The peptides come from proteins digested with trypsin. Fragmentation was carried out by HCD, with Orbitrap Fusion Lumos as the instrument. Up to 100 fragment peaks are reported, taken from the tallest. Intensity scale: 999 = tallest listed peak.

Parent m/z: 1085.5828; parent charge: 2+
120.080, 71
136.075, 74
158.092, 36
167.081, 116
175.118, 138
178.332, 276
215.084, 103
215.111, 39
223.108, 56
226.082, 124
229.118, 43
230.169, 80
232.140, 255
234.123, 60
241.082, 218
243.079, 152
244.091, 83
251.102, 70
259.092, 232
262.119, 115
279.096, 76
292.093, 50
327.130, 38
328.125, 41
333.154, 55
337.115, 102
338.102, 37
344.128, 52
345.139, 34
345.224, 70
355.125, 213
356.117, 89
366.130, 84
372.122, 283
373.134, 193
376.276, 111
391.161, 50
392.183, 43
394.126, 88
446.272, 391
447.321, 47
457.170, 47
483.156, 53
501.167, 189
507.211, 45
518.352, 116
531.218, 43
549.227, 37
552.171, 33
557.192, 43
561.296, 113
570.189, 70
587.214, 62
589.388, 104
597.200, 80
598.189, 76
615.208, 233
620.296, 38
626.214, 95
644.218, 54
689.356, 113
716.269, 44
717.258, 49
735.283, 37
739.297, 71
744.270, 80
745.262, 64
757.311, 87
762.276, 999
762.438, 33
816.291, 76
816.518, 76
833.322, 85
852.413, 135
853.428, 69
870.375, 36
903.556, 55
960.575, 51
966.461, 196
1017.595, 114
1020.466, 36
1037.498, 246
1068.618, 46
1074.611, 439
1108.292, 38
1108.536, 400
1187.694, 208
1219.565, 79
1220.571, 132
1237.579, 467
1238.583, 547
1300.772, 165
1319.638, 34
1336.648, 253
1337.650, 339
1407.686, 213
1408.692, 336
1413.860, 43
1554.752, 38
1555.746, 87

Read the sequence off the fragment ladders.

The precursor at m/z 1085.5828, charge 2+, has a neutral mass of 2169.151 Da.

Reading the y ions from the C-terminus, with water plus a proton (19.018) as the start:
y1 376.276: +357.258 = K(+229.16)
y2 447.321: +71.045 = A
y3 518.352: +71.031 = A
y4 589.388: +71.036 = A
y ion 816.518: +227.130 = a gap that could be A + R, or L/I + N, or Q + V
y ion 903.556: +87.038 = S
y ion 960.575: +57.019 = G
y ion 1017.595: +57.020 = G
y ion 1074.611: +57.016 = G
y ion 1187.694: +113.083 = L/I
y ion 1300.772: +113.078 = L/I
y ion 1413.860: +113.088 = L/I
The whole peptide (MH+) lies 756.30 above the last y ion, matching an unresolved gap

b ladder from the N-terminus, baseline proton = 1.007:
b2 251.102: +250.095 = a gap that could be S + Y
b3 366.130: +115.028 = D
b5 644.218: +278.088 = a gap that could be D + Y, or M + M(+15.99)
b6 757.311: +113.093 = L/I

Partial sequence: [250.095]D[278.088]LLLLGGGS[227.130]AAAK(tmt). L is written for L/I.

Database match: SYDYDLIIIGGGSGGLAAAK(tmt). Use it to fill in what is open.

The gap of 250.095 is SY, calculated 250.095.
The gap of 278.088 is YD, calculated 278.090.
The gap of 227.130 is GGL, calculated 227.127.
The peptide's calculated mass is 2169.152 Da.

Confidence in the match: high, 99%
Peak identities:
1074.611 y11
1337.650 b13-H2O isotope
1336.648 b13-H2O
1187.694 y12
1300.772 y13
518.352 y3
1017.595 y10
376.276 y1
589.388 y4
626.214 b5-H2O
757.311 b6
366.130 b3
230.169 cleaved tag
816.518 y7
136.075 immonium Y
739.297 b6-H2O
251.102 b2
223.108 a2
903.556 y8
644.218 b5
960.575 y9
447.321 y2
1413.860 y14
870.375 b7